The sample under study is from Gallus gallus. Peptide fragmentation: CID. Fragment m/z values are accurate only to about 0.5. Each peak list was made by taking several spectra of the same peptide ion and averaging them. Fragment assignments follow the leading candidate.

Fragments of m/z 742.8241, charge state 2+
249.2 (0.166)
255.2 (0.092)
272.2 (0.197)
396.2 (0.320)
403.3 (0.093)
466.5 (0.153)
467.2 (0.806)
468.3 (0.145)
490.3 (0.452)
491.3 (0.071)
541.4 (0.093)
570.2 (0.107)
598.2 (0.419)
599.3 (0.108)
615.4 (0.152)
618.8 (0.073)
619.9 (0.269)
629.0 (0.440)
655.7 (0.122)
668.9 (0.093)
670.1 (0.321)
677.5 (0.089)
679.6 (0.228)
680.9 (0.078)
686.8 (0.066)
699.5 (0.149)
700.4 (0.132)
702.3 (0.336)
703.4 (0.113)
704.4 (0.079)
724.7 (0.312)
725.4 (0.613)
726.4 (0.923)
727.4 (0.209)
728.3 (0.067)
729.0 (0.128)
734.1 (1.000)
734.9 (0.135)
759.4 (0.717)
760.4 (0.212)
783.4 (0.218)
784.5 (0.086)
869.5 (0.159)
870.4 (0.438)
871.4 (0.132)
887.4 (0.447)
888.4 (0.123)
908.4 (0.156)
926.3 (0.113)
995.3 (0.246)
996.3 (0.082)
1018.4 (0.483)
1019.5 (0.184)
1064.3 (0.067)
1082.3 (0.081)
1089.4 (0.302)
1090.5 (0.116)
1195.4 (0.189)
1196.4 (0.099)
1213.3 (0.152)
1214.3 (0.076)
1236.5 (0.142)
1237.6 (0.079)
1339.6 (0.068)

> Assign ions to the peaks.
ion	m/z
precursor-H2O++	734.1
b6	726.4
b4	467.2
y7	759.4
y9	1018.4
y4	490.3
y8	887.4
y8-NH3	870.4
b5	598.2
y6	702.3
b3	396.2
y10	1089.4
b9	995.3
b7	783.4
y7 M+1	760.4
b6 M+1	727.4
y2	272.2
b11-H2O	1195.4
y9 M+1	1019.5
b2	249.2
b4 M+1	468.3
y11	1236.5
y8-NH3 M+1	871.4
y8 M+1	888.4
y10 M+1	1090.5
y6 M+1	703.4
b5 M+1	599.3
a5	570.2
y3	403.3
y2-NH3	255.2
b7 M+1	784.5
b9 M+1	996.3
b10	1082.3
y11 M+1	1237.6
y11++	618.8
y4 M+1	491.3
b10-H2O	1064.3

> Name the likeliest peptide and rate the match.
E(-18.01)HFAMQGPDSMPR - high, 99%

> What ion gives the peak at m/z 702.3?
The ion observed at m/z 702.3 is y6. It represents the last 6 residues (PDSMPR), charge 1+.

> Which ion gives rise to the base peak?
Peak at m/z 734.1, assigned precursor-H2O++: the whole peptide after loss of water.

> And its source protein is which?
Vitellogenin-2 (VTG2, P02845), residues 954 to 966.

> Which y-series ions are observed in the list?
y2, y3, y4, y6, y7, y8, y9, y10 and y11.